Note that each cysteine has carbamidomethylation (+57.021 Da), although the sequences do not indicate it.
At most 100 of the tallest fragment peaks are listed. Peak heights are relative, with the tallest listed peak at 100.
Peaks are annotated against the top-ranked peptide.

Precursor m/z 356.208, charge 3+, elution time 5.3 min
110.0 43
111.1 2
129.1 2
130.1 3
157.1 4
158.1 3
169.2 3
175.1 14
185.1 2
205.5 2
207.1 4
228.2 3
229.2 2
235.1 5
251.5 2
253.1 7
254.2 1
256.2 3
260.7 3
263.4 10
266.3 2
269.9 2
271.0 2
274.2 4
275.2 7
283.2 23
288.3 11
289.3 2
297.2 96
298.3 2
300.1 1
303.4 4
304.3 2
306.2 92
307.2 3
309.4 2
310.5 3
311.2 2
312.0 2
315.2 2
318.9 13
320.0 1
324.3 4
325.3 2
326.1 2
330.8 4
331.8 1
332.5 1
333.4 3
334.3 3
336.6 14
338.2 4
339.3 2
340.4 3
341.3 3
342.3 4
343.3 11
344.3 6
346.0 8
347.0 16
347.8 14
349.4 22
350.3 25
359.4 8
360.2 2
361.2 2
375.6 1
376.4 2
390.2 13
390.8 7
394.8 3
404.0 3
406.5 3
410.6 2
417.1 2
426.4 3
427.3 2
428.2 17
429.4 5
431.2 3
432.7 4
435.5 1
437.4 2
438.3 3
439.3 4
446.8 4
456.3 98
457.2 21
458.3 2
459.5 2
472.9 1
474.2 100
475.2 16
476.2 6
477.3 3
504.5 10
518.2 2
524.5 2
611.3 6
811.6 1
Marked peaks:
175.1 → y1 +R
288.3 → y2 +I
359.4 → y3 +A
474.2 → y4 +D
611.3 → y5 +H
306.2 → y5++
256.2 → b2 +RV
343.3 → b3 +S
297.2 → b5++ +IH
390.2 → b7++ +DA
228.2 → a2
315.2 → a3
456.3 → b4 or y8++
350.3 → precursor-H2O+++
110.0 → immonium H
360.2 → y3 isotope
475.2 → y4 isotope
Top candidate: RVSIHDAIR, near certain, 99%
PTMs: none | Share of listed intensity explained: 60% | Bond coverage: 7 of 8 | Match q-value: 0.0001 | From protein: Uncharacterized protein (Tb10.6k15.2110, Q38AC7) | Residues: 49-57 | Precursor neutral mass: 1065.602 Da | Stretches of unproven order: R1-V2

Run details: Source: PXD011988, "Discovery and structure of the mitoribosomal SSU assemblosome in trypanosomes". The analysed material came from Trypanosoma brucei brucei TREU927. Sample conditions: strain: TREU927; material: affinity-purified mitoribosomal small subunit assembly intermediate. Peptides were produced with trypsin as the protease. Instrument = LTQ Orbitrap Elite. MS2 resolution: low (0.5 m/z tolerance).